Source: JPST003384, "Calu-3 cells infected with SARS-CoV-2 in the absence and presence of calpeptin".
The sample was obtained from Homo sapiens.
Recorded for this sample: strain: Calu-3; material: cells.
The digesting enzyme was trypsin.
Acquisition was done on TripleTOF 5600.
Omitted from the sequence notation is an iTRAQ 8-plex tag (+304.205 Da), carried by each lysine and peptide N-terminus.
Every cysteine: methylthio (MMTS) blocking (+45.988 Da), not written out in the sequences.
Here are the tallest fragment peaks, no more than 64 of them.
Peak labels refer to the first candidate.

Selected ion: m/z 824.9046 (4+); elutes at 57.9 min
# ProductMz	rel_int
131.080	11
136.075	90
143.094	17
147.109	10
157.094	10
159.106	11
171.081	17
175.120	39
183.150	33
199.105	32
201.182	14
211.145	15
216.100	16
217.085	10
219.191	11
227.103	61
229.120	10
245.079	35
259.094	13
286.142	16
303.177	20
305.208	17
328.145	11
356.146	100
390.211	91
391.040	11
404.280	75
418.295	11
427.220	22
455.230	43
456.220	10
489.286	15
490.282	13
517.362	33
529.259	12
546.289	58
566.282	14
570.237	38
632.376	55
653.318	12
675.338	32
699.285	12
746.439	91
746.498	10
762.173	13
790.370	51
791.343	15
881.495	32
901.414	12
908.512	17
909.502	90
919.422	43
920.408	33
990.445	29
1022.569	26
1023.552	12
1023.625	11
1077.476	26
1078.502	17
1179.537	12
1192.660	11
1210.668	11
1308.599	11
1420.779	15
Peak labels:
mz,ion
136.075,Imm-Y
175.120,y1
183.150,int. PL-CO
199.105,int. PE-CO
211.145,int. PL
227.103,int. PE
229.120,int. LD
245.079,int. DE
259.094,int. EE
303.177,y2
356.146,int. PEE
390.211,y3
404.280,b1
489.286,y4
517.362,b2
546.289,y5
566.282,int. PLPEE
570.237,int. PEEVD
675.338,y6
699.285,int. PEEVDE
746.439,b4
790.370,y7
901.414,y8-H2O
909.502,b5
919.422,y8
990.445,y9
1022.569,b6
1077.476,y10
1078.502,y20-H2O++
1192.660,b8-H2O
1210.668,b8
1420.779,b10
Suggested sequence: VLDNYLTSPLPEEVDETSAEDEGVSQR
Probability: 0.99
Modifications: only the fixed ones; Molecular formula: C133[13C]7H222N35[15N]O55; Calculated monoisotopic mass: 3295.5886 Da; Mass error: +0.2 ppm; Share of listed intensity explained: 70%; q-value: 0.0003; Protein's organism: Homo sapiens; Order not fixed by the main ion series: D3-N4, T7-S8, P9-L10, P11-T17